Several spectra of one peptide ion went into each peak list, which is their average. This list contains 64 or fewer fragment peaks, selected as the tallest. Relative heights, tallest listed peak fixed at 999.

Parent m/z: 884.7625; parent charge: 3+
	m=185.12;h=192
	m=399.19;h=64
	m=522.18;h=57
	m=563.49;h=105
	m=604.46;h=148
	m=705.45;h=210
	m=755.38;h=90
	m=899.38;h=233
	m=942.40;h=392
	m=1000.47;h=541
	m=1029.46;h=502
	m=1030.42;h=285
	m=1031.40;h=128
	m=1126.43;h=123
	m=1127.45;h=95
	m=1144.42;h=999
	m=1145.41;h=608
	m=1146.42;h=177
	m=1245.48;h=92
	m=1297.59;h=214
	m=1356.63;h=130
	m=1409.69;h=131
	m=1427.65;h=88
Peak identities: 942.40 y8, 1029.46 y9 +S, 1144.42 y10 +D, 1356.63 y12 +LV, 1427.65 y13 +A, 899.38 b7, 1000.47 b8 +T, 1409.69 b12, 755.38 b13(2+) +V, 1126.43 y10-H2O, 604.46 b10-H2O(2+), 705.45 b12(2+) or y13-H2O(2+), 1030.42 y9 13C, 1145.41 y10 13C
Assignment: VTLFHWDTPQALVDSYGGFLDDR (strong)
Mods: none; Calculated mass: 2651.2656 Da; Intensity explained: 80%; Order not fixed by the main ion series: V1-D7, P9-Q10, Y16-R23

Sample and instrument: Organism: Zea mays. Acquired with HCD fragmentation. Fragment tolerance: 0.5 m/z.